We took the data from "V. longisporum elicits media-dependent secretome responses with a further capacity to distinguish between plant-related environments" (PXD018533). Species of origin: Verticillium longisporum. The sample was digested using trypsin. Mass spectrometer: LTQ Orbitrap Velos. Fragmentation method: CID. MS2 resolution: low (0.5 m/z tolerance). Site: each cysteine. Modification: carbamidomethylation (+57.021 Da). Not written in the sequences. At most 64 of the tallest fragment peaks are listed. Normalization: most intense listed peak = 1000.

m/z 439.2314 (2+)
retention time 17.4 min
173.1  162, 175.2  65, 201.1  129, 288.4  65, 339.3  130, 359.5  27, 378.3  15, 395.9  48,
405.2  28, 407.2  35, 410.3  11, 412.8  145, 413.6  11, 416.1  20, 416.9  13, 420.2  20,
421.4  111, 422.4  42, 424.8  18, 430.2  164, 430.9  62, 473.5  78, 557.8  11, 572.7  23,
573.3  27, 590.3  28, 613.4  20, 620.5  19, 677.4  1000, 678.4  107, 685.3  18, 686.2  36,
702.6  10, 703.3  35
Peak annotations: 175.2 (y1+), 288.4 (y2+), 359.5 (y3+), 473.5 (y4+), 677.4 (y6+), 339.3 (y6++), 395.9 (y7++), 201.1 (b2+), 405.2 (b4+), 590.3 (b6+), 703.3 (b7+), 573.3 (b6-NH3+), 686.2 (b7-NH3+), 173.1 (a2+), 430.2 (precursor-H2O++), 678.4 (y6+ M+1)
Top candidate: SLGM(ox)NAIR
Chance of being right: 99%
Modified residues: oxidation on M4; Elemental formula: C35H64N12O12S; Matched intensity: 78%; Bonds covered: 6 of 7; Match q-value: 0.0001; Observed mass: 876.448 Da